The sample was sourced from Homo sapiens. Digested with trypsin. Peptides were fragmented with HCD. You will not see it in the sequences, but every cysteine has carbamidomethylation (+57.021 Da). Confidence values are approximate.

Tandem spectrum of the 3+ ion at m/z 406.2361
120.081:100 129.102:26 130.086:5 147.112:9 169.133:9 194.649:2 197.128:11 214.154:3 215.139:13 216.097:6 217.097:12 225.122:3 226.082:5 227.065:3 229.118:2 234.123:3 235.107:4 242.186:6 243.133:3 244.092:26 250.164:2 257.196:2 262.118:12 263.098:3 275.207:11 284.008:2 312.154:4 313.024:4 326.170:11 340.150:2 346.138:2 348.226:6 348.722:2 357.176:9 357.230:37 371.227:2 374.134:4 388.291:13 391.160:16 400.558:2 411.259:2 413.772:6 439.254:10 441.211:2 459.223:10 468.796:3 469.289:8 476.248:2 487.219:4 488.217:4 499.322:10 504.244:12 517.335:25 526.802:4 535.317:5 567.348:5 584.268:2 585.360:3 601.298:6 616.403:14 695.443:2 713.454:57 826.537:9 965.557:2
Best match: FN[+0.9840]QLPVELKK
Certainty: 0.60
Other candidates: FNQ[+0.9840]LPVELKK - 0.40
The peaks do not settle the modification site.
Explained peaks (first sequence): {"imm. F": 120.081, "y6": 713.454, "y6 2+": 357.230, "internal N[+0.9840]Q": 244.092, "y1-H2O": 129.102, "y4": 517.335, "b3": 391.160, "y5": 616.403, "internal EL-CO": 215.139, "y3": 388.291, "b4": 504.244, "internal PVE": 326.170, "internal PV": 197.128, "y2": 275.207, "y4-H2O": 499.322, "internal LPVE": 439.254, "y7": 826.537, "internal N[+0.9840]QL": 357.176, "internal PV-CO": 169.133, "y1": 147.112, "y8-NH3 2+": 469.289, "internal N[+0.9840]Q-CO": 216.097, "internal LK": 242.186, "b5": 601.298, "y6-H2O 2+": 348.226, "y7 2+": 413.772, "internal PVELK": 567.348, "y9 2+": 535.317, "y1-NH3": 130.086, "b3-NH3": 374.134, "a2": 235.107, "b4-NH3": 487.219, "y8-H2O 2+": 468.796, "internal EL": 243.133, "internal EL-H2O": 225.122, "a4": 476.248, "y4-H2O 2+": 250.164, "internal VE": 229.118, "y2-H2O": 257.196, "p-NH3 3+": 400.558, "y6-H2O": 695.443, "y3 2+": 194.649, "internal ELK": 371.227, "b5-NH3": 584.268}